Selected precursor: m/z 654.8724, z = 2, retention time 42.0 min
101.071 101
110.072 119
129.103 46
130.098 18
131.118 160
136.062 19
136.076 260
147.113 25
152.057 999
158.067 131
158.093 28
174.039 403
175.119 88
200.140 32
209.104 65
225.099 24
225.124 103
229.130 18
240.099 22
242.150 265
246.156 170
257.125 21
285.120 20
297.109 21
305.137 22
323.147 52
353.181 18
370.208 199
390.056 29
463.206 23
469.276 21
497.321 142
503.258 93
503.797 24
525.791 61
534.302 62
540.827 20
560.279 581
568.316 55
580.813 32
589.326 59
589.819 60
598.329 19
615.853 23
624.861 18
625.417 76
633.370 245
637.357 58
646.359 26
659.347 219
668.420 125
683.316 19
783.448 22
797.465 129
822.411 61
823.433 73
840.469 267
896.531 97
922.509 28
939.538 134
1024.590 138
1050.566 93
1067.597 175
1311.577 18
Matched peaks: y1 = 147.113, y4 = 497.321, y5 = 668.420, y6 = 783.448, y7 = 840.469, y8 = 939.538, y9 = 1067.597, y9(2+) = 534.302, y10(2+) = 598.329, b2 = 242.150, b3 = 370.208, b4 = 469.276, y1-18 = 129.103, y8-17 = 922.509, y9-17 = 1050.566, y9-17(2+) = 525.791, y10-18(2+) = 589.326, y10-17(2+) = 589.819, b2-17 = 225.124, b3-17 = 353.181, precursor-17(2+) = 646.359, Imm-Q = 101.071
Candidate peptides:
1. LQQVGDK(+43.01)PRPK 90%
Mods: carbamylation on K7; Formula: C56H97N19O17; Monoisotopic mass: 1307.7310 Da; Error: -0.6 ppm; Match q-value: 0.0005; Neutral mass: 1307.730 Da; Order not shown by the fragments: P8-P10

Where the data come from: Digestion of the proteins employed trypsin. Fragment spectra were generated by HCD and measured on Q Exactive HF.